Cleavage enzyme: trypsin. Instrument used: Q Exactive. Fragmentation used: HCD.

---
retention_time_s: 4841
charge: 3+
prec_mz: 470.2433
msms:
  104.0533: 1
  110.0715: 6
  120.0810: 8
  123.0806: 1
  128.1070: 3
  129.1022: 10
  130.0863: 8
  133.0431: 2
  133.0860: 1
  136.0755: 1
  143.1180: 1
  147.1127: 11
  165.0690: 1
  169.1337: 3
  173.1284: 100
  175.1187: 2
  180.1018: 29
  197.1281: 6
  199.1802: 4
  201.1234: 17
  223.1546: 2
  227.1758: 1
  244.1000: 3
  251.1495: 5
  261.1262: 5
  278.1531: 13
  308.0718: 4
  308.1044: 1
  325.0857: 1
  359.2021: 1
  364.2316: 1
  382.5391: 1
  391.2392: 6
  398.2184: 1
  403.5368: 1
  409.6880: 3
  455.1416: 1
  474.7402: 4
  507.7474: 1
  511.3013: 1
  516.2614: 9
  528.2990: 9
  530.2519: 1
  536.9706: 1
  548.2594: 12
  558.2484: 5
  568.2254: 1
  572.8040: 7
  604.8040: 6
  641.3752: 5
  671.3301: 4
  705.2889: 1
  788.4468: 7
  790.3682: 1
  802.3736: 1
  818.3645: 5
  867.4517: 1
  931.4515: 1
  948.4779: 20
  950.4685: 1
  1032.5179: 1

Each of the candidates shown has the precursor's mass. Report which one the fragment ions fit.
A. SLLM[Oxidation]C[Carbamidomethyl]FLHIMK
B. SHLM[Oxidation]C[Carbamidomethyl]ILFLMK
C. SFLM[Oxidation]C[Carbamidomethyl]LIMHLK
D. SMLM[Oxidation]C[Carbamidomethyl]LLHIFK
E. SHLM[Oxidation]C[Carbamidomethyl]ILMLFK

Answer: A

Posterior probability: 99%
Peak annotations: 104.05 (M immonium) | 110.07 (H immonium) | 120.08 (F immonium) | 129.10 (y1-18) | 130.09 (y1-17) | 133.04 (C(cam) immonium) | 147.11 (y1) | 173.13 (a2) | 199.18 (LL-28 internal) | 201.12 (b2) | 223.15 (LH-28 internal) | 227.18 (LL internal) | 251.15 (LH internal) | 261.13 (y2-17) | 278.15 (y2) | 308.07 (M[Oxidation]C[Carbamidomethyl] internal) | 308.10 (C[Carbamidomethyl]F internal) | 364.23 (LHI internal) | 391.24 (y3) | 398.22 (FLH internal) | 403.54 (y9^3) | 455.14 (M[Oxidation]C[Carbamidomethyl]F internal) | 474.74 (y7^2) | 511.30 (FLHI internal) | 516.26 (y8-64^2) | 528.30 (y4) | 548.26 (y8^2) | 558.25 (C[Carbamidomethyl]FLH internal) | 568.23 (LM[Oxidation]C[Carbamidomethyl]F internal) | 572.80 (y9-64^2) | 604.80 (y9^2) | 641.38 (y5) | 788.45 (y6) | 931.45 (y7-17) | 948.48 (y7)